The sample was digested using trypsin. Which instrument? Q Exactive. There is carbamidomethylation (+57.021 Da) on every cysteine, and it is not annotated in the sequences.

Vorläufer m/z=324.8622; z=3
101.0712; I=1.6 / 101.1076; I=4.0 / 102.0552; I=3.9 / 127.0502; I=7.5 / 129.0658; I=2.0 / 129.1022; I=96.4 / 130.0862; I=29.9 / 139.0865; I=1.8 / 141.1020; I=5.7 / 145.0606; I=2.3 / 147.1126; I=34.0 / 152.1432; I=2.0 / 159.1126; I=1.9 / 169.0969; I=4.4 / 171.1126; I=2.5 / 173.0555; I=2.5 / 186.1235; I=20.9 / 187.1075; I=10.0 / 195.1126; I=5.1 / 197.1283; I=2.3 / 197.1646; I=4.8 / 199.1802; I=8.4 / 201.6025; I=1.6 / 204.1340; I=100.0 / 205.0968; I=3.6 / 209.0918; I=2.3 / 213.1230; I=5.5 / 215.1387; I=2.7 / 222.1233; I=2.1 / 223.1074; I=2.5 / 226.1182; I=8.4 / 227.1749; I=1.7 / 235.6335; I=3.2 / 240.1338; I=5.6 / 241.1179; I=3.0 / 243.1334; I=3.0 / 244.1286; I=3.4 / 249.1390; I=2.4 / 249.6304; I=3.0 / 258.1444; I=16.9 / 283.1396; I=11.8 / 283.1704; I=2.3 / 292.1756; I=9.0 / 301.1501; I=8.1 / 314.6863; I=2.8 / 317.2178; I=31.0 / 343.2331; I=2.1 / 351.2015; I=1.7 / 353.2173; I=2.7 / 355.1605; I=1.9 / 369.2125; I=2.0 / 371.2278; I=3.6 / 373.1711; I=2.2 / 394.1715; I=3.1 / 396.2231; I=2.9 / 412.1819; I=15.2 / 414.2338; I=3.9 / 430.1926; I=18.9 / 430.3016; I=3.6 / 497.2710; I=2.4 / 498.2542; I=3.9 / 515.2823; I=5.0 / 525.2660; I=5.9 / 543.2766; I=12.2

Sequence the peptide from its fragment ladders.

The 3+ precursor ion, m/z 324.8622, has neutral mass 971.565 Da.

Series: y; read from: C-terminus; start: water plus a proton (19.018):
y1 147.1126: +128.0948 = K
y2 204.1340: +57.0214 = G
y3 317.2178: +113.0838 = L/I
y4 430.3016: +113.0838 = L/I
Remainder from the last y ion to MH+: 542.27 = a stretch that the mass alone does not identify

For the b series, read from the N-terminus and start from a proton (1.007):
b2 173.0555: +172.0482 = a gap that fits D + G (order open)
b3 301.1501: +128.0946 = K
b4 430.1926: +129.0425 = E
b5 543.2766: +113.0840 = L/I

Sequence with mass gaps: [172.0482 Da]KELLLGK. Read L as L or I.

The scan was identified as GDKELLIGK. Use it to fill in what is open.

- GD: calculated 172.048, observed 172.0482
Whole peptide: calculated 971.565 Da, measured 971.565.

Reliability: confident, 99%
Peaks accounted for: y2 204.1340 | y1-H2O 129.1022 | y1 147.1126 | y3 317.2178 | y1-NH3 130.0862 | y2-H2O 186.1235 | b4 430.1926 | int. KE 258.1444 | b4-H2O 412.1819 | b5 543.2766 | b3-H2O 283.1396 | y2-NH3 187.1075 | int. LL-CO 199.1802 | b3 301.1501 | b5-H2O 525.2660 | int. KE-H2O 240.1338 | a5 515.2823 | imm. K 101.1076 | imm. E 102.0552 | int. KEL 371.2278 | y4 430.3016 | int. DK 244.1286 | int. EL 243.1334 | int. KEL-H2O 353.2173 | int. EL-CO 215.1387 | b2 173.0555 | int. IG 171.1126 | a2 145.0606 | int. DKE 373.1711 | int. DKE-H2O 355.1605 | y3^2 159.1126 | int. LL 227.1749